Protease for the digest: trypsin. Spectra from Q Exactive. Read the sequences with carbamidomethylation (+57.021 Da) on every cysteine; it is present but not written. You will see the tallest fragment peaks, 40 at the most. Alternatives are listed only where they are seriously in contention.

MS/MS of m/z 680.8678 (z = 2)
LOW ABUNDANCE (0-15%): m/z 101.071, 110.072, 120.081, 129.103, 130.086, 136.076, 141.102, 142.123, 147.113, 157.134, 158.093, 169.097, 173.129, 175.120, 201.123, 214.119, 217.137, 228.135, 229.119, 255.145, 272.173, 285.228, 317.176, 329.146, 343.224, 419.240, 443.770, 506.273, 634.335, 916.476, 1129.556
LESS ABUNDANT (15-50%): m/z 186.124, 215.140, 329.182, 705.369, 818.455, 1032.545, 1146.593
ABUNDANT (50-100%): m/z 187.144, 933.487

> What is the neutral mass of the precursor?
The value is 1359.721 Da, the product of (m/z − 1.00728) and 2.

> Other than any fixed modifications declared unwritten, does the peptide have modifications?
None.

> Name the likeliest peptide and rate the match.
TINVDLAQSFPR (0.99)

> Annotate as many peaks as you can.
175.120 (y1), 272.173 (y2), 419.240 (y3), 506.273 (y4), 634.335 (y5), 705.369 (y6), 818.455 (y7), 933.487 (y8), 1032.545 (y9), 1146.593 (y10), 215.140 (b2), 329.182 (b3), 158.093 (y1-NH3), 255.145 (y2-NH3), 1129.556 (y10-NH3), 187.144 (a2), 186.124 (int NV-CO), 201.123 (int DL-CO), 214.119 (int NV), 228.135 (int IN), 229.119 (int DL), 329.146 (int NVD), 101.071 (Imm-Q), 120.081 (Imm-F)

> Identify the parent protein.
Aspartate--tRNA(Asp/Asn) ligase (aspS, A0AA87TEY6, Treponema medium), residues 266 to 277.

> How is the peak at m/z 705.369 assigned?
The peak at m/z 705.369 comes from y6, that is, the last 6 residues (AQSFPR), charge 1+.